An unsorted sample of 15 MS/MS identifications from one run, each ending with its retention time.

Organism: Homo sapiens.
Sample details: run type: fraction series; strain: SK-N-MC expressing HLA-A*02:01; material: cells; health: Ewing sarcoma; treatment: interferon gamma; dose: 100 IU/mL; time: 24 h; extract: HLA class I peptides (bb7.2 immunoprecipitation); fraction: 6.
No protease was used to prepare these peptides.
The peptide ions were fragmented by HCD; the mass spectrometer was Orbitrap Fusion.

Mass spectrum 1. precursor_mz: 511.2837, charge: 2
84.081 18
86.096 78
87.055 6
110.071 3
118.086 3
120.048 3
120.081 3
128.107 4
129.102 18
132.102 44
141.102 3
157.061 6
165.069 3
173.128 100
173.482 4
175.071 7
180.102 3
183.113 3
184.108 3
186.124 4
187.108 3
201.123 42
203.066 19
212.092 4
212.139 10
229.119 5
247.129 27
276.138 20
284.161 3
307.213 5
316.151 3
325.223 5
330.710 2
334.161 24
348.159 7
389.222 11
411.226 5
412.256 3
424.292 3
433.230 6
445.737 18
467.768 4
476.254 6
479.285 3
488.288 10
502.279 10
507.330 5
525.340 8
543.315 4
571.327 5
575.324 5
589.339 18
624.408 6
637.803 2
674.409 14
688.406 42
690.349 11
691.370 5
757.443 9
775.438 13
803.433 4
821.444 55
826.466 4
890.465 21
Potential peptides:
  SLM(ox)KLVSDL (confidence 0.99)
Fragment ions:
* 132.102 = y1
* 247.129 = y2
* 334.161 = y3
* 433.230 = y4
* 674.409 = y6
* 821.444 = y7
* 411.226 = y7(2+)
* 467.768 = y8(2+)
* 201.123 = b2
* 348.159 = b3
* 476.254 = b4
* 589.339 = b5
* 688.406 = b6
* 775.438 = b7
* 890.465 = b8
* 445.737 = b8(2+)
* 229.119 = y2-H2O
* 316.151 = y3-H2O
* 757.443 = y7-CH4SO
* 803.433 = y7-H2O
* 183.113 = b2-H2O
* 284.161 = b3-CH4SO
* 412.256 = b4-CH4SO
* 525.340 = b5-CH4SO
* 571.327 = b5-H2O
* 624.408 = b6-CH4SO
* 826.466 = b8-CH4SO
* 173.128 = a2
* 479.285 = precursor-CH4SO(2+)
* 502.279 = precursor-H2O(2+)
* 175.071 = internal SD-CO
* 187.108 = internal VS
* 203.066 = internal SD
* 276.138 = internal M(ox)K
* 389.222 = internal LM(ox)K
* 488.288 = internal M(ox)KLV
* 84.081 = Imm-K-NH3
* 86.096 = Imm-L/I
RT (min): 68.2

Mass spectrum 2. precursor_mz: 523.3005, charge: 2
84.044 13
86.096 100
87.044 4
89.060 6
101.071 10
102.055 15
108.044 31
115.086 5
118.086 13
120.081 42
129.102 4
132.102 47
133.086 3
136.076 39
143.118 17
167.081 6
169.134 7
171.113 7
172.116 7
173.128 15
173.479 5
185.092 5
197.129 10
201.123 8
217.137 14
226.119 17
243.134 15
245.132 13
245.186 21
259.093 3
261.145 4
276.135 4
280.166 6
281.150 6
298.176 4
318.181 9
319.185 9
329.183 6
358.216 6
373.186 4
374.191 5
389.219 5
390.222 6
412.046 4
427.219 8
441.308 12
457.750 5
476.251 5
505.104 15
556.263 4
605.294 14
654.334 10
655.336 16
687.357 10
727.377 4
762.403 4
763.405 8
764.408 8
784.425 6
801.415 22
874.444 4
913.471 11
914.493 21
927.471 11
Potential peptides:
  SLQFEPVLL (confidence 0.99)
Fragment ions:
* 132.102 = y1
* 245.186 = y2
* 441.308 = y4
* 201.123 = b2
* 329.183 = b3
* 476.251 = b4
* 605.294 = b5
* 801.415 = b7
* 914.493 = b8
* 173.128 = a2
* 169.134 = internal PV-CO
* 197.129 = internal PV
* 276.135 = internal QF
* 389.219 = internal LQF
* 84.044 = Imm-E-H2O
* 86.096 = Imm-L/I
* 101.071 = Imm-Q
* 102.055 = Imm-E
* 120.081 = Imm-F
RT (min): 105.4

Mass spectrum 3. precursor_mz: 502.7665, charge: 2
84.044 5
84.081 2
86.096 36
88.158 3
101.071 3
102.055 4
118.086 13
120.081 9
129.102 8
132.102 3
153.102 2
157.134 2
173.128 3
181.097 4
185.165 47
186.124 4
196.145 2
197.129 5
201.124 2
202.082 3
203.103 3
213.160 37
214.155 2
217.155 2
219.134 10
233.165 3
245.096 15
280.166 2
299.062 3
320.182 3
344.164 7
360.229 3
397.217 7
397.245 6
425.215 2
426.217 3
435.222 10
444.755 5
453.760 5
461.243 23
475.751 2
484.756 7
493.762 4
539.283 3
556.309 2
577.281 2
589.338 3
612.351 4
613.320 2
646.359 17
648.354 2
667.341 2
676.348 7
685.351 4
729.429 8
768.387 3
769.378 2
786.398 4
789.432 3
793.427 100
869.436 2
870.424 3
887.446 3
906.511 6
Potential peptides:
  QLSNLETTV (confidence 0.99)
Fragment ions:
* 118.086 = y1
* 219.134 = y2
* 320.182 = y3
* 676.348 = y6
* 556.309 = b5
* 685.351 = b6
* 786.398 = b7
* 887.446 = b8
* 201.124 = y2-H2O
* 425.215 = b4-H2O
* 539.283 = b5-NH3
* 667.341 = b6-H2O
* 768.387 = b7-H2O
* 769.378 = b7-NH3
* 869.436 = b8-H2O
* 870.424 = b8-NH3
* 101.071 = a1
* 214.155 = a2
* 493.762 = precursor-H2O(2+)
* 84.044 = Imm-E-H2O
* 86.096 = Imm-L/I
* 102.055 = Imm-E
Likely co-fragmented peptide: VLFGKPM(ox)VV [z=2] - b2 213.160, y2 217.155, b3 360.229, y4 461.243, y5 589.338, y6 646.359, b7 789.432, y7 793.427, y8 906.511
RT (min): 60.0

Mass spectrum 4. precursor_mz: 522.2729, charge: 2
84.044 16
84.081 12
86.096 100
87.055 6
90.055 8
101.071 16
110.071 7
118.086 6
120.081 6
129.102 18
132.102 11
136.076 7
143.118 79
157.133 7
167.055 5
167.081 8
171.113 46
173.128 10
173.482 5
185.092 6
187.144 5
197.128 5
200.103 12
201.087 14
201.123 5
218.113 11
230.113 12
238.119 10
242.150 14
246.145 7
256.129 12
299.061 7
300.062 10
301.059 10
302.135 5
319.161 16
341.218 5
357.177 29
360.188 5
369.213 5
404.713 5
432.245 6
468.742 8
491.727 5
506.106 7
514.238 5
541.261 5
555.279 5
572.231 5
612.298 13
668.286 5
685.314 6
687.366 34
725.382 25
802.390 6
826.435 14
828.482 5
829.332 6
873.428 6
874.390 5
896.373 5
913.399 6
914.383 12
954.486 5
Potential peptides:
  GLADPSALTQA (confidence 0.99)
Fragment ions:
* 90.055 = y1
* 218.113 = y2
* 319.161 = y3
* 432.245 = y4
* 687.366 = y7
* 802.390 = y8
* 873.428 = y9
* 171.113 = b2
* 242.150 = b3
* 357.177 = b4
* 541.261 = b6
* 612.298 = b7
* 725.382 = b8
* 826.435 = b9
* 954.486 = b10
* 200.103 = y2-H2O
* 201.087 = y2-NH3
* 302.135 = y3-NH3
* 143.118 = a2
* 167.081 = internal PS-H2O
* 185.092 = internal PS
* 230.113 = internal TQ
* 238.119 = internal PSA-H2O
* 256.129 = internal PSA
* 369.213 = internal PSAL
* 84.044 = Imm-Q-NH3
* 86.096 = Imm-L/I
* 101.071 = Imm-Q
RT (min): 64.8

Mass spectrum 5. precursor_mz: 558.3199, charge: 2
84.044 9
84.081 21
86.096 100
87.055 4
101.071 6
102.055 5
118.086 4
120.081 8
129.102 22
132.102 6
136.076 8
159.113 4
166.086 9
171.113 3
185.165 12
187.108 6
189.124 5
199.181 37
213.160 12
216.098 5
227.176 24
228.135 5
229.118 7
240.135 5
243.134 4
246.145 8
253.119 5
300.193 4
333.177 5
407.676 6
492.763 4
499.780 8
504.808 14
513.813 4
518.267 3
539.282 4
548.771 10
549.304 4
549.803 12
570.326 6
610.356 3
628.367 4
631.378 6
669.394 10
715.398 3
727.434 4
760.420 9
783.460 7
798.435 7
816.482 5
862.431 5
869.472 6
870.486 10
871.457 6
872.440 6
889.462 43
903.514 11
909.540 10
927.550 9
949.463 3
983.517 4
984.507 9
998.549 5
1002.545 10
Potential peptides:
  ILEEKGLSQV (confidence 0.99)
Fragment ions:
* 118.086 = y1
* 246.145 = y2
* 333.177 = y3
* 631.378 = y6
* 760.420 = y7
* 889.462 = y8
* 1002.545 = y9
* 227.176 = b2
* 783.460 = b7
* 870.486 = b8
* 998.549 = b9
* 499.780 = b9(2+)
* 228.135 = y2-H2O
* 229.118 = y2-NH3
* 871.457 = y8-H2O
* 872.440 = y8-NH3
* 199.181 = a2
* 549.803 = precursor-NH3(2+)
* 171.113 = internal GL
* 216.098 = internal SQ
* 243.134 = internal LE
* 84.044 = Imm-E-H2O
* 84.081 = Imm-K-NH3
* 86.096 = Imm-L/I
* 101.071 = Imm-Q
* 102.055 = Imm-E
Likely co-fragmented peptide: KLQEAVEANL [z=2] - y1 132.102, b5 570.326, b6 669.394, b7 798.435, b8 869.472, b9 983.517
RT (min): 49.5

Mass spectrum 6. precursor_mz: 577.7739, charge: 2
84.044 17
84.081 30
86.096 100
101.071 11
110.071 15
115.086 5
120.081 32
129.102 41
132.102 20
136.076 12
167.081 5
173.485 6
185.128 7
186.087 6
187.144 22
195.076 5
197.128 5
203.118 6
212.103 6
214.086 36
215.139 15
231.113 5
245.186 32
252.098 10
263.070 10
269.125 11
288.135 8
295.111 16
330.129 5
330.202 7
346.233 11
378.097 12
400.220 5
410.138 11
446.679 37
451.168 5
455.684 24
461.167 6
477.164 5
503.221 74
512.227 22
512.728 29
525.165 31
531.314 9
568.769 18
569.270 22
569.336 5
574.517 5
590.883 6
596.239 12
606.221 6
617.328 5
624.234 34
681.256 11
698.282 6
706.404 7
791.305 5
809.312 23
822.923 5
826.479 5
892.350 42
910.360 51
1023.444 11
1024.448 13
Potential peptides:
  FM(ox)DDVGQTLL (confidence 0.99)
Fragment ions:
* 132.102 = y1
* 245.186 = y2
* 346.233 = y3
* 531.314 = y5
* 295.111 = b2
* 410.138 = b3
* 525.165 = b4
* 624.234 = b5
* 681.256 = b6
* 809.312 = b7
* 910.360 = b8
* 1023.444 = b9
* 231.113 = b2-CH4SO
* 461.167 = b4-CH4SO
* 606.221 = b5-H2O
* 791.305 = b7-H2O
* 892.350 = b8-H2O
* 596.239 = a5
* 568.769 = precursor-H2O(2+)
* 186.087 = internal GQ
* 187.144 = internal TL-CO
* 197.128 = internal TL-H2O
* 215.139 = internal TL
* 263.070 = internal M(ox)D
* 330.129 = internal DDV
* 378.097 = internal M(ox)DD
* 400.220 = internal GQTL
* 477.164 = internal M(ox)DDV
* 84.044 = Imm-Q-NH3
* 86.096 = Imm-L/I
* 101.071 = Imm-Q
* 120.081 = Imm-F
* 569.270 = precursor-H2O(2+) M+1
* 1024.448 = b9 M+1
RT (min): 81.4

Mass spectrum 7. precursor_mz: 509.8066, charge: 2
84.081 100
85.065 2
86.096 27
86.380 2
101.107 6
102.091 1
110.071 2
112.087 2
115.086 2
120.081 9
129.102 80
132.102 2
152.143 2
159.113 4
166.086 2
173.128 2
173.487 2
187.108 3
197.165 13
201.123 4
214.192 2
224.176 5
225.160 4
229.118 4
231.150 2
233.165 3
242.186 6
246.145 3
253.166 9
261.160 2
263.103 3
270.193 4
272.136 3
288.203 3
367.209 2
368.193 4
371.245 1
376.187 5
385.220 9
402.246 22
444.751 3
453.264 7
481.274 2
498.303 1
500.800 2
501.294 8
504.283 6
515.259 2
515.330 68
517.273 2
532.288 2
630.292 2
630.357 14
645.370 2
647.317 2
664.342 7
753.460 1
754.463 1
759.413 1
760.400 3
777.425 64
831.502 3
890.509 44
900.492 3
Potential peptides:
  KLFDIRNL (confidence 0.99)
Fragment ions:
* 132.102 = y1
* 246.145 = y2
* 402.246 = y3
* 515.330 = y4
* 630.357 = y5
* 777.425 = y6
* 890.509 = y7
* 242.186 = b2
* 504.283 = b4
* 229.118 = y2-NH3
* 385.220 = y3-NH3
* 498.303 = y4-NH3
* 759.413 = y6-H2O
* 760.400 = y6-NH3
* 224.176 = b2-H2O
* 225.160 = b2-NH3
* 371.245 = b3-H2O
* 101.107 = a1
* 214.192 = a2
* 500.800 = precursor-H2O(2+)
* 501.294 = precursor-NH3(2+)
* 233.165 = internal LF-CO
* 261.160 = internal LF
* 263.103 = internal FD
* 270.193 = internal IR
* 376.187 = internal LFD
* 532.288 = internal FDIR
* 84.081 = Imm-K-NH3
* 86.096 = Imm-L/I
* 112.087 = Imm-R-NH3
* 120.081 = Imm-F
RT (min): 69.3

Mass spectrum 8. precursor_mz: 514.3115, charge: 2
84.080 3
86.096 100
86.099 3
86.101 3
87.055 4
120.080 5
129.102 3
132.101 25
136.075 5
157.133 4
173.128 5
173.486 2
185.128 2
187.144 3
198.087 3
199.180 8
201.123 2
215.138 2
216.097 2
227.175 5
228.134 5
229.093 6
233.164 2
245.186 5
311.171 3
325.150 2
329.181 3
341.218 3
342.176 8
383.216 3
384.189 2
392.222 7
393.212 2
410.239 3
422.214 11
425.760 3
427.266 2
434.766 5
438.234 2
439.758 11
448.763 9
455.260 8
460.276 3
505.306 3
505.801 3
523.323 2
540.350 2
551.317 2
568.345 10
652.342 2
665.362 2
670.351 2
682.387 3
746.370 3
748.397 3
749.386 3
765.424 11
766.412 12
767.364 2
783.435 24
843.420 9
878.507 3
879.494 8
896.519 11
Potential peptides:
  ILNNINTII (confidence 0.99)
Fragment ions:
* 132.101 = y1
* 245.186 = y2
* 460.276 = y4
* 227.175 = b2
* 341.218 = b3
* 455.260 = b4
* 568.345 = b5
* 682.387 = b6
* 783.435 = b7
* 896.519 = b8
* 438.234 = b4-NH3
* 551.317 = b5-NH3
* 665.362 = b6-NH3
* 765.424 = b7-H2O
* 766.412 = b7-NH3
* 878.507 = b8-H2O
* 879.494 = b8-NH3
* 199.180 = a2
* 427.266 = a4
* 540.350 = a5
* 505.306 = precursor-H2O(2+)
* 505.801 = precursor-NH3(2+)
* 187.144 = internal TI-CO
* 198.087 = internal NT-H2O
* 215.138 = internal TI
* 216.097 = internal NT
* 228.134 = internal LN
* 229.093 = internal NN
* 311.171 = internal INT-H2O
* 329.181 = internal INT
* 342.176 = internal LNN
* 86.096 = Imm-L/I
* 87.055 = Imm-N
RT (min): 88.2

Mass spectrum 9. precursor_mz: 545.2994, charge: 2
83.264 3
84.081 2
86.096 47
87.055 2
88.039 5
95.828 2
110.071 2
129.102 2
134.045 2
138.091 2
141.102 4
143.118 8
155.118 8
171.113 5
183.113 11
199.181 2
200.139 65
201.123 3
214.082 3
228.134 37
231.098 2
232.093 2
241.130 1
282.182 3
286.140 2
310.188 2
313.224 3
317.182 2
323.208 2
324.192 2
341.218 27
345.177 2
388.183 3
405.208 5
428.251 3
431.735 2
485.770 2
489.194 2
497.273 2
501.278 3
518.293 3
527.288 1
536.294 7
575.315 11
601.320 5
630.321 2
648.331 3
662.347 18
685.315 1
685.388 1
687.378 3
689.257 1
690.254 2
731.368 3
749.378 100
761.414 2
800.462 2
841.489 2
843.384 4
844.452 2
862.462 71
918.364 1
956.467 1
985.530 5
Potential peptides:
  NLISSGIRET (confidence 0.99)
Fragment ions:
* 405.208 = y3
* 518.293 = y4
* 575.315 = y5
* 662.347 = y6
* 749.378 = y7
* 862.462 = y8
* 431.735 = y8(2+)
* 228.134 = b2
* 341.218 = b3
* 428.251 = b4
* 685.388 = b7
* 841.489 = b8
* 485.770 = b9(2+)
* 231.098 = y2-H2O
* 388.183 = y3-NH3
* 731.368 = y7-H2O
* 844.452 = y8-H2O
* 323.208 = b3-H2O
* 324.192 = b3-NH3
* 497.273 = b5-H2O
* 87.055 = a1
* 200.139 = a2
* 313.224 = a3
* 536.294 = precursor-H2O(2+)
* 143.118 = internal GI-CO
* 171.113 = internal GI
* 183.113 = internal IS-H2O
* 201.123 = internal IS
* 214.082 = internal SSG-H2O
* 232.093 = internal SSG
* 345.177 = internal ISSG
* 86.096 = Imm-L/I
RT (min): 47.6

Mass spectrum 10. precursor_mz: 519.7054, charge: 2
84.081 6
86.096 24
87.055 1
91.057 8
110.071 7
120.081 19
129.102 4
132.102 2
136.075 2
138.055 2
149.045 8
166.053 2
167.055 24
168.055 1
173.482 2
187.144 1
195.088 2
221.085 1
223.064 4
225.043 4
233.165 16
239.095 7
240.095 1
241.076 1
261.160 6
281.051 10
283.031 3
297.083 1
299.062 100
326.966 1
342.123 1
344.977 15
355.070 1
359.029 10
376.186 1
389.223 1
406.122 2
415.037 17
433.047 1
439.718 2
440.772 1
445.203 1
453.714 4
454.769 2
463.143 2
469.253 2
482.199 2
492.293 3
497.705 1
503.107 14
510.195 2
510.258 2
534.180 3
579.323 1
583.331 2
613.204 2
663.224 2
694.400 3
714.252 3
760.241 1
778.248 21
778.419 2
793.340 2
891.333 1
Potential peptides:
  FIDEAGHCM(ox) (confidence 0.99)
Fragment ions:
* 166.053 = y1
* 406.122 = y3
* 463.143 = y4
* 534.180 = y5
* 663.224 = y6
* 778.248 = y7
* 891.333 = y8
* 261.160 = b2
* 376.186 = b3
* 342.123 = y3-CH4SO
* 714.252 = y7-CH4SO
* 760.241 = y7-H2O
* 233.165 = a2
* 86.096 = Imm-L/I
* 110.071 = Imm-H
* 120.081 = Imm-F
RT (min): 34.6

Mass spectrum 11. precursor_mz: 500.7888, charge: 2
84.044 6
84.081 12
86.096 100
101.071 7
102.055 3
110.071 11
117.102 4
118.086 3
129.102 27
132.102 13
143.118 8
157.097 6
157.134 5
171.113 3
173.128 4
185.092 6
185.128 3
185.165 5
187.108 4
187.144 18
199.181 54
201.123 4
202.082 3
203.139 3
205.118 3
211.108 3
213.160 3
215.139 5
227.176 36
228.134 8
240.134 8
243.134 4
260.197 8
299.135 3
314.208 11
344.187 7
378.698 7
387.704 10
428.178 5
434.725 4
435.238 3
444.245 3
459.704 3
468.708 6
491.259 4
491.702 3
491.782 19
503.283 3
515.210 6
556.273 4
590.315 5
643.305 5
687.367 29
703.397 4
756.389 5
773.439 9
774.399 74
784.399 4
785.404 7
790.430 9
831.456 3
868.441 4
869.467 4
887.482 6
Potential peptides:
  LLSPSNEKL (confidence 0.99)
Fragment ions:
* 132.102 = y1
* 260.197 = y2
* 503.283 = y4
* 590.315 = y5
* 687.367 = y6
* 344.187 = y6(2+)
* 774.399 = y7
* 387.704 = y7(2+)
* 887.482 = y8
* 444.245 = y8(2+)
* 227.176 = b2
* 314.208 = b3
* 869.467 = b8
* 435.238 = b8(2+)
* 756.389 = y7-H2O
* 378.698 = y7-H2O(2+)
* 199.181 = a2
* 491.782 = precursor-H2O(2+)
* 157.097 = internal SP-CO
* 173.128 = internal LS-CO
* 185.092 = internal SP
* 201.123 = internal LS
* 202.082 = internal SN
* 299.135 = internal PSN
* 428.178 = internal PSNE
* 556.273 = internal PSNEK
* 84.044 = Imm-E-H2O
* 84.081 = Imm-K-NH3
* 86.096 = Imm-L/I
* 102.055 = Imm-E
RT (min): 44.9

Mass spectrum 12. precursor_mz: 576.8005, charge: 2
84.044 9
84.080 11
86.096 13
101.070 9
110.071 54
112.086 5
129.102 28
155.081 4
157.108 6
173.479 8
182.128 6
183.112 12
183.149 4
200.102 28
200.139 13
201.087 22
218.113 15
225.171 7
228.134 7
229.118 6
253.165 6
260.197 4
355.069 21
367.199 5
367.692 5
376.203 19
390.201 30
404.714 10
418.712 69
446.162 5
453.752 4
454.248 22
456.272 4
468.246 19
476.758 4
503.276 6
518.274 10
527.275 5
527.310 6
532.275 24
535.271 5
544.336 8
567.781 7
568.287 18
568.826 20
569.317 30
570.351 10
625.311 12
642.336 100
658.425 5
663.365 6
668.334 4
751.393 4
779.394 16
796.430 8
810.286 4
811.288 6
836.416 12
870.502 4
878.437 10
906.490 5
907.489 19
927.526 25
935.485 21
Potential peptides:
  RLWADHGVQA (confidence 0.99)
Fragment ions:
* 218.113 = y2
* 456.272 = b3
* 527.310 = b4
* 642.336 = b5
* 779.394 = b6
* 390.201 = b6(2+)
* 836.416 = b7
* 418.712 = b7(2+)
* 935.485 = b8
* 468.246 = b8(2+)
* 532.275 = b9(2+)
* 200.102 = y2-H2O
* 201.087 = y2-NH3
* 253.165 = b2-NH3
* 625.311 = b5-NH3
* 907.489 = a8
* 568.287 = precursor-NH3(2+)
* 200.139 = internal VQ-CO
* 228.134 = internal VQ
* 84.044 = Imm-Q-NH3
* 86.096 = Imm-L/I
* 101.070 = Imm-Q
* 110.071 = Imm-H
* 112.086 = Imm-R-NH3
RT (min): 40.6

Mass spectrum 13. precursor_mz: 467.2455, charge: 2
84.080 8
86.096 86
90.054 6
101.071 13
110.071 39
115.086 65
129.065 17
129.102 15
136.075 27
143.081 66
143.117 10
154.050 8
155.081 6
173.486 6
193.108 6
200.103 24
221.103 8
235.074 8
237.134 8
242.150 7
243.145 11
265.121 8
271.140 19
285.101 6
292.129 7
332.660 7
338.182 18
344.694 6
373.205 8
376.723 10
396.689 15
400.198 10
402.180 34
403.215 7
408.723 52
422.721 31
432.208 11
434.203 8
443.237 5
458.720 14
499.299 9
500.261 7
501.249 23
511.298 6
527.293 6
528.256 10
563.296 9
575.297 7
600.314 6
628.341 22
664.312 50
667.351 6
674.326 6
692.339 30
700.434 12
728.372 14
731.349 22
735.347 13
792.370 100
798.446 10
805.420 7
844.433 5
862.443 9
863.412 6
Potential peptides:
  AGIERM(ox)GLA (confidence 0.99)
Fragment ions:
* 90.054 = y1
* 563.296 = y5
* 692.339 = y6
* 805.420 = y7
* 403.215 = y7(2+)
* 862.443 = y8
* 129.065 = b2
* 242.150 = b3
* 527.293 = b5
* 674.326 = b6
* 731.349 = b7
* 844.433 = b8
* 422.721 = b8(2+)
* 628.341 = y6-CH4SO
* 798.446 = y8-CH4SO
* 667.351 = b7-CH4SO
* 101.071 = a2
* 499.299 = a5
* 86.096 = Imm-L/I
Likely co-fragmented peptide: AAGAYVHM(ox)V [z=2] - b2 143.081, b3 200.103, y2 265.121, b4 271.140, y3 402.180, b5 434.203, y4 501.249, y5 664.312, y6 735.347, y7 792.370, y8 863.412
RT (min): 31.7

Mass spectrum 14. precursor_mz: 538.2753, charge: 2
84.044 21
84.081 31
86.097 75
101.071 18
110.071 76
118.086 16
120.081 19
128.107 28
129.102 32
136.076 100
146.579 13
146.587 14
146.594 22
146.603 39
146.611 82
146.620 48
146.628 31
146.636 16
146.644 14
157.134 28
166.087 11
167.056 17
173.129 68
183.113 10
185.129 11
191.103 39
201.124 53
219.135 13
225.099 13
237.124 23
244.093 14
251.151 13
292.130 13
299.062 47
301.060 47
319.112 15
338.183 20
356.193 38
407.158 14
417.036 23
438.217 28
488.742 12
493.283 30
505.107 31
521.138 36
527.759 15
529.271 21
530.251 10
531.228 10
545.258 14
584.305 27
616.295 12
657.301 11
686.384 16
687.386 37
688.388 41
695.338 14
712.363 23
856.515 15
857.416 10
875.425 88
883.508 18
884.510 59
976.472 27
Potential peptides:
  VTYQDIHSI (confidence 0.99)
Fragment ions:
* 219.135 = y2
* 356.193 = y3
* 584.305 = y5
* 712.363 = y6
* 875.425 = y7
* 438.217 = y7(2+)
* 976.472 = y8
* 488.742 = y8(2+)
* 201.124 = b2
* 857.416 = b7
* 338.183 = y3-H2O
* 695.338 = y6-NH3
* 183.113 = b2-H2O
* 173.129 = a2
* 529.271 = precursor-H2O(2+)
* 407.158 = internal YQD
* 84.044 = Imm-Q-NH3
* 86.097 = Imm-L/I
* 101.071 = Imm-Q
* 110.071 = Imm-H
* 136.076 = Imm-Y
RT (min): 51.7

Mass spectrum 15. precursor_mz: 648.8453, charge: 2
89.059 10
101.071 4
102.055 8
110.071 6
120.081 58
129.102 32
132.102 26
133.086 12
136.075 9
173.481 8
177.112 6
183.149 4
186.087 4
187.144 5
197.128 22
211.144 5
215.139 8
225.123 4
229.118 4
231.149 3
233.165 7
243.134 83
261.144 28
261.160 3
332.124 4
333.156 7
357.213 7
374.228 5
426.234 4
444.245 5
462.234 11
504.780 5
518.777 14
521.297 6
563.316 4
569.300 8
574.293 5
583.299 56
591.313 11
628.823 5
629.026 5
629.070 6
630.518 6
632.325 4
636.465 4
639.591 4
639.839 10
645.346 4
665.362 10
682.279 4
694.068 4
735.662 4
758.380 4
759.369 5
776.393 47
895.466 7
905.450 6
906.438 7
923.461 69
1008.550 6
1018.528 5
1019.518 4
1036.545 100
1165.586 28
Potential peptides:
  KLDSFGQFIEL (confidence 0.99)
Fragment ions:
* 132.102 = y1
* 261.144 = y2
* 374.228 = y3
* 521.297 = y4
* 357.213 = b3
* 444.245 = b4
* 591.313 = b5
* 776.393 = b7
* 923.461 = b8
* 462.234 = b8(2+)
* 1036.545 = b9
* 518.777 = b9(2+)
* 1165.586 = b10
* 583.299 = b10(2+)
* 243.134 = y2-H2O
* 632.325 = y5-NH3
* 426.234 = b4-H2O
* 574.293 = b5-NH3
* 758.380 = b7-H2O
* 759.369 = b7-NH3
* 905.450 = b8-H2O
* 906.438 = b8-NH3
* 1018.528 = b9-H2O
* 1019.518 = b9-NH3
* 563.316 = a5
* 895.466 = a8
* 1008.550 = a9
* 639.839 = precursor-H2O(2+)
* 186.087 = internal GQ
* 229.118 = internal LD
* 233.165 = internal FI-CO
* 261.160 = internal FI
* 333.156 = internal FGQ
* 101.071 = Imm-Q
* 102.055 = Imm-E
* 120.081 = Imm-F
RT (min): 92.5